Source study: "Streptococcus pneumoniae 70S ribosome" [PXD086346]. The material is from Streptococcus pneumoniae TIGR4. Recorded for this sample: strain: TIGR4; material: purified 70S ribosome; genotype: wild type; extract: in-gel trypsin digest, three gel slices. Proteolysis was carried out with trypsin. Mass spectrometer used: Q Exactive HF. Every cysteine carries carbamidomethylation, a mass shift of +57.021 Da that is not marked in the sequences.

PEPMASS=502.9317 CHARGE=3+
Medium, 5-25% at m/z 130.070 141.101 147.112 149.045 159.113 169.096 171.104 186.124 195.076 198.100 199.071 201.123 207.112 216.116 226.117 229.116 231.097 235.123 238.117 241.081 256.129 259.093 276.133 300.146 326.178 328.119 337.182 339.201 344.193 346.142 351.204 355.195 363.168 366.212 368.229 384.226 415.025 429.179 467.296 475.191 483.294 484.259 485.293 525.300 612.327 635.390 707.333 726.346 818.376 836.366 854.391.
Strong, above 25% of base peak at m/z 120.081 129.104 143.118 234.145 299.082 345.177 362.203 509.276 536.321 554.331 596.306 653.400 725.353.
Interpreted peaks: 147.112 [y1 +K], 234.145 [y2 +S], 362.203 [y3 +Q], 509.276 [y4 +F], 596.306 [y5 +S], 725.353 [y6 +E], 854.391 [y7 +E], 467.296 [b5], 554.331 [b6 +S], 653.400 [b7 +V], 129.104 [y1-H2O], 344.193 [y3-H2O], 345.177 [y3-NH3], 707.333 [y6-H2O], 836.366 [y7-H2O], 141.101 [b3-H2O^2], 536.321 [b6-H2O], 635.390 [b7-H2O], 143.118 [a2], 169.096 [int. PA], 201.123 [int. VE-CO], 229.116 [int. VE], 231.097 [int. EE-CO], 238.117 [int. PAS-H2O], 241.081 [int. EE-H2O], 256.129 [int. PAS], 259.093 [int. EE], 276.133 [int. FQ], 363.168 [int. SFQ], 384.226 [int. KPAS], 120.081 [imm. F]
First choice: GLKPASVEESFQSK (confidence 99%)
Chemical formula: C66H107N17O23
Theoretical neutral mass: 1505.7726 Da
Explained intensity: 68%
Bond coverage: 9 of 13
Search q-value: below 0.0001
Source protein: DEAD-box ATP-dependent RNA helicase CshA (cshA, P0A4D7)
Protein positions: 364-377
Organism: Streptococcus pneumoniae
Precursor neutral mass: 1505.773 Da